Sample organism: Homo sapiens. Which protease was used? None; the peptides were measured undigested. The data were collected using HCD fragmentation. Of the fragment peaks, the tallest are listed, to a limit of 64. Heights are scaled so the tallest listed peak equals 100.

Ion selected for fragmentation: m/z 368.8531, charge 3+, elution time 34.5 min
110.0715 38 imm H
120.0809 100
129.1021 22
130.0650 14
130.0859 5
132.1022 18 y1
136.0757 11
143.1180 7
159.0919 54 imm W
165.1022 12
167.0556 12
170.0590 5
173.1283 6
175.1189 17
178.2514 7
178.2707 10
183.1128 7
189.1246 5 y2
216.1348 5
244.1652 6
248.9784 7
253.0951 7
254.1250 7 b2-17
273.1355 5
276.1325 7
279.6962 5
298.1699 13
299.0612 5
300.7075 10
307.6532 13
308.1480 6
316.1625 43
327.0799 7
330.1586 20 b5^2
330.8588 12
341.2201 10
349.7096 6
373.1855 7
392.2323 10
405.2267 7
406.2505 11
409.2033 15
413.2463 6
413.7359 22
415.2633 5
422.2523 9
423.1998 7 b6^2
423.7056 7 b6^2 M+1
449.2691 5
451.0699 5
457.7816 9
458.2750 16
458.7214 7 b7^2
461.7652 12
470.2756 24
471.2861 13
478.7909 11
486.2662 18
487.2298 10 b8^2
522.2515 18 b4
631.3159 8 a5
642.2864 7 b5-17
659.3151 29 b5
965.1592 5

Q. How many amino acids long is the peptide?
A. Length: 9 residues.

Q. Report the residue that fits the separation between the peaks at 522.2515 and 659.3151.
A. Gap 137.0636: histidine (H), residue mass 137.0589.

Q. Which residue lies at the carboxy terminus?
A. Leucine or isoleucine [L/I].

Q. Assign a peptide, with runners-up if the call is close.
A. NRHNHWAGL [99%]